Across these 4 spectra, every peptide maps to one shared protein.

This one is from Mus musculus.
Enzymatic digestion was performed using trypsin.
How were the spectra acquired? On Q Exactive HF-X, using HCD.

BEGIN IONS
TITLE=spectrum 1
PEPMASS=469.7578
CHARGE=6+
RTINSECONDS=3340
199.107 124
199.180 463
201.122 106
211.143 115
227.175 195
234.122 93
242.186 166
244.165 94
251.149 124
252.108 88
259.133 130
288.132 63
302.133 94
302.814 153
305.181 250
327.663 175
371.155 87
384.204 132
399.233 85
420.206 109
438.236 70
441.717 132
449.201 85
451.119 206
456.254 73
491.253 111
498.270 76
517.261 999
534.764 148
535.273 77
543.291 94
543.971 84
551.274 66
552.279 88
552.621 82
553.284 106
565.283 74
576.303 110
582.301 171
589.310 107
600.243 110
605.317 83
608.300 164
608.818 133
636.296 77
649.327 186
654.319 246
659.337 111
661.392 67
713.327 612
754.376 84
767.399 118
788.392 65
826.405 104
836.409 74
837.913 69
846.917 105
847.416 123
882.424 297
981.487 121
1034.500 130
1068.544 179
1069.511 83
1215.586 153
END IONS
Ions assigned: 305.181: y3; 420.206: y4; 517.261: y5; 259.133: y5(2+); 654.319: y6; 327.663: y6(2+); 767.399: y7; 384.204: y7(2+); 882.424: y8; 441.717: y8(2+); 981.487: y9; 491.253: y9(2+); 1068.544: y10; 534.764: y10(2+); 1215.586: y11; 608.300: y11(2+); 659.337: y18(3+); 754.376: y20(3+); 227.175: b2; 199.180: a2; 199.107: int(PT); 211.143: int(PI); 242.186: int(LK); 251.149: int(IH); 252.108: int(NH); 288.132: int(TW); 302.133: int(SVD); 371.155: int(PDGT); 449.201: int(FSVD)
Shortlist: {"LLKPTWVNHNGKPIFSVDIHPDGTK": "99%"}

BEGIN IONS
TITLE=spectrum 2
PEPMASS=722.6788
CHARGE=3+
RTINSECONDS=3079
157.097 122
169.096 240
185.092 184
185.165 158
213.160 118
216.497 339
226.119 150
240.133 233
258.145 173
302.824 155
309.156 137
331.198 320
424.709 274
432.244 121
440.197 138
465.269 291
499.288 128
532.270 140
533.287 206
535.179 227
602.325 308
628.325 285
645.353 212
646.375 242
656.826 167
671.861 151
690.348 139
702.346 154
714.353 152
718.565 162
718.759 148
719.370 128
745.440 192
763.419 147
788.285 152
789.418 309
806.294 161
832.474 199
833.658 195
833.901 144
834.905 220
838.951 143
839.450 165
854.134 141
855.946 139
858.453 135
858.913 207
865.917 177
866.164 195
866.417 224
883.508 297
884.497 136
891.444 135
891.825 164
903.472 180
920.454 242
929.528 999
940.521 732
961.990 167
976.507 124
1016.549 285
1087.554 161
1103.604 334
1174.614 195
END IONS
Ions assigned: 331.198: y3; 432.244: y4; 533.287: y5; 646.375: y6; 745.440: y7; 832.474: y8; 929.528: y9; 465.269: y9(2+); 1016.549: y10; 1103.604: y11; 1174.614: y12; 671.861: y14(2+); 535.179: b5; 157.097: y3-18(2+); 258.145: y5-18(2+); 806.294: b8-18; 240.133: int(PAA)
Shortlist: {"DSM[+15.9949]NATSTPAASSPSVLTTPSK": "99%"}

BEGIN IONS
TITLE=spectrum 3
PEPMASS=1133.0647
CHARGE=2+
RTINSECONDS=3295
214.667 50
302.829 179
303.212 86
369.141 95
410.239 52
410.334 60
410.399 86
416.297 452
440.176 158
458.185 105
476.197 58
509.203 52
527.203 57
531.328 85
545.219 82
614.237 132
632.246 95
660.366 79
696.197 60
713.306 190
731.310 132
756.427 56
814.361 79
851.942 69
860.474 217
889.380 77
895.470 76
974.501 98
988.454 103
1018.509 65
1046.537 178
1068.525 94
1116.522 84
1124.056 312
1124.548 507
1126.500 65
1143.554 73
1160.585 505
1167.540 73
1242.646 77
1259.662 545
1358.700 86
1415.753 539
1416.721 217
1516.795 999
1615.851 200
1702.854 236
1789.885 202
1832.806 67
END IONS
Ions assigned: 303.212: y2; 416.297: y3; 531.328: y4; 660.366: y5; 860.474: y7; 1046.537: y9; 1160.585: y10; 1259.662: y11; 1415.753: y13; 1516.795: y14; 1615.851: y15; 851.942: y16(2+); 895.470: y17(2+); 974.501: y19(2+); 1068.525: y21(2+); 476.197: b5; 756.427: y6-17; 1143.554: y10-17; 1242.646: y11-17; 458.185: b5-18; 545.219: b6-18; 632.246: b7-18; 731.310: b8-18; 889.380: b10-18; 988.454: b11-18; 1832.806: b19-17; 1124.056: p-18(2+); 1124.548: p-17(2+)
Shortlist: {"ETSSASSVTGVVNGESLEDIRK": "99%"}

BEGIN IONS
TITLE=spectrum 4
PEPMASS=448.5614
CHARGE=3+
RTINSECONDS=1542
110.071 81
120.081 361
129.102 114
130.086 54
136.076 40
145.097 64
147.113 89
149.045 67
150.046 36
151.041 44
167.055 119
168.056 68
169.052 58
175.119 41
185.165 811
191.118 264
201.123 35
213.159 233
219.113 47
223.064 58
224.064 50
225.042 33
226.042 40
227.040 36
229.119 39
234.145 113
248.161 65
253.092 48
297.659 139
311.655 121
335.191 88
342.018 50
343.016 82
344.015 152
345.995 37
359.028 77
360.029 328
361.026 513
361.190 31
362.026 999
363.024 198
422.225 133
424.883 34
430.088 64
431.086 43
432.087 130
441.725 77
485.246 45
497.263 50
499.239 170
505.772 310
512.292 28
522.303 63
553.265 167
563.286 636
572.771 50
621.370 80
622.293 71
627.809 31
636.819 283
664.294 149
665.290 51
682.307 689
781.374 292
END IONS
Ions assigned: 147.113: y1; 234.145: y2; 505.772: y8(2+); 563.286: y9(2+); 636.819: y10(2+); 424.883: y10(3+); 219.113: b2; 129.102: y1-18; 130.086: y1-17; 497.263: y8-17(2+); 627.809: y10-18(2+); 191.118: a2; 120.081: imm F
Shortlist: {"AFDSRFTERSK": "99%"}

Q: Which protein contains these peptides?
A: Protein HIRA (Hira, Q61666).

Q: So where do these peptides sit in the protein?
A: LLKPTWVNHNGKPIFSVDIHPDGTK (3-27), ETSSASSVTGVVNGESLEDIRK (422-443), DSMNATSTPAASSPSVLTTPSK (536-557), AFDSRFTERSK (563-573).

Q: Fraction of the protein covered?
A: The peptides include 80 of the 1015 residues of the protein (8%).